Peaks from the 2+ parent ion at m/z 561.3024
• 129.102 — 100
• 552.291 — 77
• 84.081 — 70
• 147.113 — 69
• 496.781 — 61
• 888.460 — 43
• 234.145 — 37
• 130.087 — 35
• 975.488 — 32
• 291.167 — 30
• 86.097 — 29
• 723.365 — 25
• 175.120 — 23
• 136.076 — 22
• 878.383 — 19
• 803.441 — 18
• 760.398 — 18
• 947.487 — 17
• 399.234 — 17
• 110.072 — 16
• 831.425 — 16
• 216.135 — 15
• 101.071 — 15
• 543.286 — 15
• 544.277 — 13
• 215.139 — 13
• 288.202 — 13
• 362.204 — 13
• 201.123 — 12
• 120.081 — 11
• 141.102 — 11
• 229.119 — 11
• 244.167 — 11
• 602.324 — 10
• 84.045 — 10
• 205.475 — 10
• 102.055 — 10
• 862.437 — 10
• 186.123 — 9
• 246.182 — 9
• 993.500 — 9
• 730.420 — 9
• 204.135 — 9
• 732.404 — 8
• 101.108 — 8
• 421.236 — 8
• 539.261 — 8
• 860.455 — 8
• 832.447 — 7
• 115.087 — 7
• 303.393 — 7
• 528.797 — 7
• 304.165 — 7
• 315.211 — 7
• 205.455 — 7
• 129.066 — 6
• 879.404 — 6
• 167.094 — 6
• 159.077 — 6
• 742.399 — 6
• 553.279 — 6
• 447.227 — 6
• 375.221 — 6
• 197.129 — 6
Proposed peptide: EIRPTYAGSK, probability 0.99
Mods: none | Formula: C49H80N14O16 | Calculated mass: 1120.5877 Da | Matched intensity: 70% | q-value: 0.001 | Residues whose order the peaks leave open: I2-R3, P4-Y6
Marked peaks:
m/z 84.045: imm E-H2O
m/z 84.081: imm K-NH3
m/z 86.097: imm L/I
m/z 101.071: int AG-CO
m/z 101.108: imm K
m/z 102.055: a1
m/z 129.066: int AG
m/z 129.102: y1-H2O
m/z 130.087: y1-NH3
m/z 136.076: imm Y
m/z 147.113: y1
m/z 215.139: a2
m/z 216.135: y2-H2O
m/z 234.145: y2
m/z 291.167: y3
m/z 362.204: y4
m/z 399.234: b3
m/z 496.781: y9 2+
m/z 552.291: p-H2O 2+
m/z 723.365: y7
m/z 732.404: a6
m/z 742.399: b6-H2O
m/z 760.398: b6
m/z 803.441: a7
m/z 831.425: b7
m/z 862.437: y8-NH3
m/z 888.460: b8
m/z 975.488: b9

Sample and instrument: The biological source of the sample is Homo sapiens. Experimental condition: material: anti-Flag immunoprecipitate from whole-cell lysate; extract: Flag affinity pull-down, SDS-PAGE gel bands. Peptides were generated by digestion with trypsin. Fragment spectra were generated by HCD and measured on Q Exactive HF.